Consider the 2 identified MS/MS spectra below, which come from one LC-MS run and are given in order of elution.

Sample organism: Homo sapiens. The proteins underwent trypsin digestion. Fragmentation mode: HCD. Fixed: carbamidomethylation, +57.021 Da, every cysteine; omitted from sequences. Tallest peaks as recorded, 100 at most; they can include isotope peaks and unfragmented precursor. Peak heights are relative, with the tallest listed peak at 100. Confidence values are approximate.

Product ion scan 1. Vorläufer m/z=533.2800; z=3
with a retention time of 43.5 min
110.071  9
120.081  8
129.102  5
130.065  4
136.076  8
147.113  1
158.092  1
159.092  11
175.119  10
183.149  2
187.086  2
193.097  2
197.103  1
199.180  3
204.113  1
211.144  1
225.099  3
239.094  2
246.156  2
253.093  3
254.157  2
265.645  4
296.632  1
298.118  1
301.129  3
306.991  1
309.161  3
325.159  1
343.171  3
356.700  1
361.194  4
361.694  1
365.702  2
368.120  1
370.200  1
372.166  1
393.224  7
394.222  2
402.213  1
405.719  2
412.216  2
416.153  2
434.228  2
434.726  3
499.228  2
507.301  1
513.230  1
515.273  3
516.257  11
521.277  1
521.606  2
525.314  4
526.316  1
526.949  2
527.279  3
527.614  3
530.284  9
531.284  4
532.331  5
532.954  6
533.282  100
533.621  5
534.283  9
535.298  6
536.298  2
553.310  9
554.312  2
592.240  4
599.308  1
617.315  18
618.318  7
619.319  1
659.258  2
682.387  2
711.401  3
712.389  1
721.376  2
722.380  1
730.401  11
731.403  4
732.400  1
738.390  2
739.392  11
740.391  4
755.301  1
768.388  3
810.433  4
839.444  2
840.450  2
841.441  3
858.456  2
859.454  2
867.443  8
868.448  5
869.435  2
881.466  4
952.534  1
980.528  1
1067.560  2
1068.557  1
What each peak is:
* 175.119 = y(1)+ +R
* 246.156 = y(2)+ +A
* 393.224 = y(3)+ +F
* 530.284 = y(4)+ +H
* 265.645 = y(4)++
* 617.315 = y(5)+ +S
* 309.161 = y(5)++
* 730.401 = y(6)+ +L
* 365.702 = y(6)++
* 858.456 = y(7)+ +Q
* 343.171 = b(3)+ +EGR
* 553.310 = b(5)+ +PI
* 739.392 = b(6)+ +W
* 370.200 = b(6)++
* 867.443 = b(7)+ +Q
* 434.228 = b(7)++
* 980.528 = b(8)+ +L
* 1067.560 = b(9)+ +S
* 158.092 = y(1)-NH3+
* 599.308 = y(5)-H2O+
* 712.389 = y(6)-H2O+
* 356.700 = y(6)-H2O++
* 841.441 = y(7)-NH3+
* 325.159 = b(3)-H2O+
* 535.298 = b(5)-H2O+
* 721.376 = b(6)-H2O+
* 361.194 = b(6)-H2O++
* 525.314 = a(5)+
* 952.534 = a(8)+
* 526.949 = prec-H2O+++
* 527.279 = prec-NH3+++
* 532.954 = prec+++
* 183.149 = int. PI-CO
* 197.103 = int. SH-CO
* 211.144 = int. PI
* 225.099 = int. SH
* 372.166 = int. SHF
* 110.071 = imm(H)
* 120.081 = imm(F)
* 159.092 = imm(W)
* 361.694 = b(6)-H2O++ isotope
* 434.726 = b(7)++ isotope
* 526.316 = a(5)+ isotope
* 527.614 = prec-NH3+++ isotope
* 531.284 = y(4)+ isotope
* 536.298 = b(5)-H2O+ isotope
* 554.312 = b(5)+ isotope
* 618.318 = y(5)+ isotope
* 619.319 = y(5)+ 2nd isotope
* 722.380 = b(6)-H2O+ isotope
* 731.403 = y(6)+ isotope
* 732.400 = y(6)+ 2nd isotope
* 740.391 = b(6)+ isotope
* 859.454 = y(7)+ isotope
* 868.448 = b(7)+ isotope
* 1068.557 = b(9)+ isotope
Peptide call: EGRPIWQLSHFAR via the M+1 peak [0.90]

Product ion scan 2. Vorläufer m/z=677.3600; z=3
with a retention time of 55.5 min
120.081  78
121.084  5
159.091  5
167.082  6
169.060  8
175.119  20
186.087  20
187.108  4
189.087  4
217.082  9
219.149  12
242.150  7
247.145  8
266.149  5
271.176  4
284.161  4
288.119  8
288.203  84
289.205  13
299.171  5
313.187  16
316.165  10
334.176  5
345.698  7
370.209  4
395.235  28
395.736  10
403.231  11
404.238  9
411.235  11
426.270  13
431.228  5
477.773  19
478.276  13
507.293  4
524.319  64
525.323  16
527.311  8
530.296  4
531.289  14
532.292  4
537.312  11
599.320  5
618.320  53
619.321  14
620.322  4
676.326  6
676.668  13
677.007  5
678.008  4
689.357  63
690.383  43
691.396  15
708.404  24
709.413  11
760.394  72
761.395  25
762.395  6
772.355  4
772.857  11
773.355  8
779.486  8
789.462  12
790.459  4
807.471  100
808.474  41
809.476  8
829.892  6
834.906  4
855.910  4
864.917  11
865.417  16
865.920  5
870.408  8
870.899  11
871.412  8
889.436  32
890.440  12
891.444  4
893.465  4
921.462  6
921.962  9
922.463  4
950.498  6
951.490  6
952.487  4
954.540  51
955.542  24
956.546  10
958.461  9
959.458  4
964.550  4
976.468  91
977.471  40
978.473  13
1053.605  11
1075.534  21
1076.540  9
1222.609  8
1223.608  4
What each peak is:
* 175.119 = y(1)+ +R
* 288.203 = y(2)+ +L
* 403.231 = y(3)+ +D
* 531.289 = y(4)+ +Q
* 266.149 = y(4)++
* 618.320 = y(5)+ +S
* 689.357 = y(6)+ +A
* 760.394 = y(7)+ +A
* 889.436 = y(8)+ +E
* 976.468 = y(9)+ +S
* 1075.534 = y(10)+ +V
* 1222.609 = y(11)+ +F
* 271.176 = y(2)-NH3+
* 958.461 = y(9)-H2O+
* 893.465 = y(17)-NH3++
* 507.293 = b(5)-H2O+
* 313.187 = a(3)+
* 187.108 = int. SV
* 189.087 = int. SE-CO
* 217.082 = int. SE
* 219.149 = int. VF-CO
* 242.150 = int. QI
* 247.145 = int. VF
* 284.161 = int. PSV
* 288.119 = int. SEA
* 316.165 = int. SVF-H2O
* 334.176 = int. SVF
* 426.270 = int. QIAI
* 431.228 = int. PSVF
* 530.296 = int. PSVFV
* 120.081 = imm(F)
* 121.084 = imm(F) isotope
* 289.205 = y(2)+ isotope
* 532.292 = y(4)+ isotope
* 619.321 = y(5)+ isotope
* 620.322 = y(5)+ 2nd isotope
* 761.395 = y(7)+ isotope
* 762.395 = y(7)+ 2nd isotope
* 890.440 = y(8)+ isotope
* 891.444 = y(8)+ 2nd isotope
* 959.458 = y(9)-H2O+ isotope
* 977.471 = y(9)+ isotope
* 978.473 = y(9)+ 2nd isotope
* 1076.540 = y(10)+ isotope
* 1223.608 = y(11)+ isotope
Peptide call: (+42.01)-GQIAIPSVFVSEAASQDLR [0.99]